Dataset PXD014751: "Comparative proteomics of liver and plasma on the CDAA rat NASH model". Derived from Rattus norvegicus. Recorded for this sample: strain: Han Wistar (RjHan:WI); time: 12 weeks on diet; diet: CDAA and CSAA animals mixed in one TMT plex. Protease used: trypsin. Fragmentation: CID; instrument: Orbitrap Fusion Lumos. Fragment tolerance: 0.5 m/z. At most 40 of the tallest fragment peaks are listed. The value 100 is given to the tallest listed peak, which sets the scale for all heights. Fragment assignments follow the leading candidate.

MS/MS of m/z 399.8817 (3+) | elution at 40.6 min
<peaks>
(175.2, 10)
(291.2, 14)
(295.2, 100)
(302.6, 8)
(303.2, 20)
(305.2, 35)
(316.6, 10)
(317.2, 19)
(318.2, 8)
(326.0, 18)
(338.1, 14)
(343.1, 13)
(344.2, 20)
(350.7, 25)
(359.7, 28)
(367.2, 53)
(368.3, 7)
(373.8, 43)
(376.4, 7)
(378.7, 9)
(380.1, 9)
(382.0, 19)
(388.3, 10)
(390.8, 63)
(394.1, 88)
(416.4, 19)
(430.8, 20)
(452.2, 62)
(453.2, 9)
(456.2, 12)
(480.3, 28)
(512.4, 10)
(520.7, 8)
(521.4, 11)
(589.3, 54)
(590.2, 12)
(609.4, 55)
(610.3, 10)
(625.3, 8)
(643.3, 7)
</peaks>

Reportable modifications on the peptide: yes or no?
Yes (a TMT 6/10/11-plex tag on the N-terminus).

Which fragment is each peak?
- y1, 175.2
- y4++, 295.2
- b3++, 305.2
- y2, 338.1
- y5++, 359.7
- b1, 367.2
- b1 M+1, 368.3
- b4++, 373.8
- precursor-H2O+++, 394.1
- y6++, 416.4
- b5++, 430.8
- y3, 452.2
- y3 M+1, 453.2
- b2, 480.3
- b6++, 512.4
- y4, 589.3
- y4 M+1, 590.2
- b3, 609.4
- b3 M+1, 610.3

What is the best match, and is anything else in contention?
1) [+229.1629]-HLEHNYR (99%)

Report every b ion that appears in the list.
b1, b2, b3, b4, b5 and b6.

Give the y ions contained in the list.
y1, y2, y3, y4, y5 and y6.

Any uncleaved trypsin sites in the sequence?
It has none.

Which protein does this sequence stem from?
Lysophosphatidylglycerol acyltransferase 1 (Lpgat1, F1LTX8), residues 203 to 209 (shared; other genes: 1).